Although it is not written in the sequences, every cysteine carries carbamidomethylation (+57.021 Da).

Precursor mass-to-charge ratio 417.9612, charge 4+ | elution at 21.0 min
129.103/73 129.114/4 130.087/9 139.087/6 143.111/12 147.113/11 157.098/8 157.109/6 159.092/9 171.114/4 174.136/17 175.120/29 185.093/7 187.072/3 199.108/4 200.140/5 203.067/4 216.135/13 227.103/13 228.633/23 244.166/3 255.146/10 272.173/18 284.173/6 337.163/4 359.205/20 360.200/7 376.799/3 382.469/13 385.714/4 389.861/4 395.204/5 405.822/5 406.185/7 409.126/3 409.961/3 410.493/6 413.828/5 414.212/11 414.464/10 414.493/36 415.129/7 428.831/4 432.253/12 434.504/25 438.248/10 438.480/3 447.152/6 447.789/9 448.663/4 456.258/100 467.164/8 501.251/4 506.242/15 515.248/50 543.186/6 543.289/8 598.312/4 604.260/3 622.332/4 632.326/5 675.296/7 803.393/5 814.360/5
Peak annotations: 175.120 (y1), 272.173 (y2), 359.205 (y3), 456.258 (y4), 228.633 (y4 2+), 543.289 (y5), 216.135 (b2), 604.260 (b6), 675.296 (b7), 803.393 (b8), 515.248 (b10 2+), 157.109 (y1-H2O), 255.146 (y2-NH3), 438.248 (y4-H2O), 622.332 (y6-H2O), 199.108 (b2-NH3), 506.242 (b10-H2O 2+), 157.098 (PS-CO internal), 185.093 (PS internal), 187.072 (GE internal), 200.140 (AK internal), 203.067 (SD internal), 227.103 (PE internal), 129.114 (immonium R)
Candidate sequences:
1. SKSDGEAKPEPSPSPR (confidence 0.99)
Formula: C69H113N21O27; Precursor error: +2.5 ppm; Bond coverage: 10 of 15; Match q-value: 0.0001; Species: Homo sapiens; Measured neutral mass: 1667.816 Da

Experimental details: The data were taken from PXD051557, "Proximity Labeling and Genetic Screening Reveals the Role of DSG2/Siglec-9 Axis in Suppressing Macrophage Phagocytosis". Sample organism: Homo sapiens. Digestion protease: trypsin. Instrument used: Q Exactive. Fragmentation used: HCD.